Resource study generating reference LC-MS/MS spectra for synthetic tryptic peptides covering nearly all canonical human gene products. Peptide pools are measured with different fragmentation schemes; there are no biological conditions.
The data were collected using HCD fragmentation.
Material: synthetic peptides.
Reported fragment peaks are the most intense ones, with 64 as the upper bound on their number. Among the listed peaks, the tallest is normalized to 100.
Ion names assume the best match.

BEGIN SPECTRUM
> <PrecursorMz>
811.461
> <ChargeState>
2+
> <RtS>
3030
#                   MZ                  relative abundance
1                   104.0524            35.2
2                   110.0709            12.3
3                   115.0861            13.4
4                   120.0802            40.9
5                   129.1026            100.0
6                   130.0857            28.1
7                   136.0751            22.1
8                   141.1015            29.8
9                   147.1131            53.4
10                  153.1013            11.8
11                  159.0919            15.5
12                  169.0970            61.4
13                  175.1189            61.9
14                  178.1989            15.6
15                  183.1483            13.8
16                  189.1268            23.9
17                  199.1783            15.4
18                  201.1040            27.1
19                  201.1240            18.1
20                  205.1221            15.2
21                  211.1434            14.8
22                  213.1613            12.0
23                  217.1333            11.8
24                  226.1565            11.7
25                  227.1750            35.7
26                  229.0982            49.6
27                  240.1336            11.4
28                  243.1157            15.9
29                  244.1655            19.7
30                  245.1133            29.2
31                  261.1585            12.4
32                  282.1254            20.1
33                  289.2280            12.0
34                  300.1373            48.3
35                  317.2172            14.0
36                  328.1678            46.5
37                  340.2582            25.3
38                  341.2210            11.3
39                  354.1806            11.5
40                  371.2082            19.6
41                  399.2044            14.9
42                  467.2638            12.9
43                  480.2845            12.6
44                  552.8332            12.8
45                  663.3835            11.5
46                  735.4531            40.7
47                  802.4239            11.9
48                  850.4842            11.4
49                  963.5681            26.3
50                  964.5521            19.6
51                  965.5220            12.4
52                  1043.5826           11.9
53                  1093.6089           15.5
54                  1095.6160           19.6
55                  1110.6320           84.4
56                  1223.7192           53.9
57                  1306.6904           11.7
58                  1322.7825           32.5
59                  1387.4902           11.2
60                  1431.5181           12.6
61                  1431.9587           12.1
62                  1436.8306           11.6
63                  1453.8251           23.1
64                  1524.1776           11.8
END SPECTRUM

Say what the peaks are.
{"y1 +K": 147.1131, "y3 +GI": 317.2172, "y4 +Y": 480.2845, "y6 +RV": 735.4531, "y7 +D": 850.4842, "y8 +L": 963.5681, "y9 +F": 1110.6320, "y10 +L": 1223.7192, "y11 +V": 1322.7825, "y12 +M": 1453.8251, "b2 +AP": 169.0970, "b3 +M": 300.1373, "b4 +V": 399.2044, "b9": 1043.5826, "y1-H2O": 129.1026, "y1-NH3": 130.0857, "y9-NH3": 1093.6089, "b3-H2O": 282.1254, "a2": 141.1015, "int VL": 213.1613, "int LF": 261.1585, "int PMV": 328.1678, "immonium M": 104.0524, "immonium F": 120.0802, "immonium Y": 136.0751}

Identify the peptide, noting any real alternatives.
APMVLFLDRVYGIK - very strong

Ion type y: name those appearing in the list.
y1, y3, y4, y6, y7, y8, y9, y10, y11 and y12.

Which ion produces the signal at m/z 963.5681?
It is y8 at m/z 963.5681: the last 8 residues (LDRVYGIK), charge 1+.

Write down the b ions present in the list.
b2, b3, b4 and b9.